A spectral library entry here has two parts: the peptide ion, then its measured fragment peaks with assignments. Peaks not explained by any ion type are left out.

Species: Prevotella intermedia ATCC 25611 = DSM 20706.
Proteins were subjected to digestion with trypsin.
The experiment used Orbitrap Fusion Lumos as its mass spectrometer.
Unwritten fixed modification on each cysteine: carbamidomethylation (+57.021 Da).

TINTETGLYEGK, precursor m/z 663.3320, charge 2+
129.102 17 y1-H2O
136.075 14 imm. Y
147.112 12 y1
187.144 100 a2
215.139 24 b2
496.241 13 y4
666.350 10 y6
767.396 18 y7
896.438 15 y8
997.484 11 y9
1093.512 11 y10-H2O
1111.526 40 y10
Reliability: confident, 99%

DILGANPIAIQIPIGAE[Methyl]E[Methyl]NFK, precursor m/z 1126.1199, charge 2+
129.102 11 y1-H2O
183.149 14 int PI-CO
201.123 13 a2
211.144 12 int PI
229.118 21 b2
242.150 11 int IQ
282.182 15 int PIA
313.186 9 int AIQ
339.203 10 int QIP
356.193 12 int LGAN
395.265 9 int PIAI
396.224 9 int ANPI
399.224 11 b4
408.223 10 y3
470.262 7 b5
523.324 17 int PIAIQ
567.277 9 b6-NH3
636.407 9 int PIAIQI
694.343 16 y5
765.377 12 y6
822.399 31 y7
865.483 7 b9
1015.507 8 y9-NH3
1032.537 100 y9
1145.623 17 y10
1256.665 9 y11-NH3
1273.676 8 y11
1386.761 9 y12
1457.802 14 y13
1667.930 11 y15
Reliability: probable, 90%

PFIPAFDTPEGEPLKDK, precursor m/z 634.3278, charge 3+
120.080 15 imm. F
129.102 12 y1-H2O
141.102 10 int PA-CO
147.113 4 y1
169.097 22 int PA
199.107 8 int TP
211.144 5 int IP
217.133 58 a2
227.102 10 int PE
245.128 100 b2
262.139 12 y2
263.102 7 int FD
284.124 5 int PEG
316.165 10 int PAF
339.239 9 int PLK
358.212 21 b3
390.234 10 y3
413.167 8 int PEGE
431.192 38 int PAFD
454.266 5 int PLKD
506.769 26 y9^2+
526.302 13 b5
532.240 11 int PAFDT
557.292 5 y10^2+
600.371 43 y5
673.370 7 b6
688.340 4 y12^2+
763.379 9 y14-H2O^2+
772.384 40 y14^2+
786.434 25 y7
788.397 8 b7
828.926 6 y15^2+
897.464 5 y8-H2O
915.476 14 y8
1012.529 55 y9
1113.576 11 y10
1228.602 9 y11
1375.669 7 y12
Reliability: confident, 99%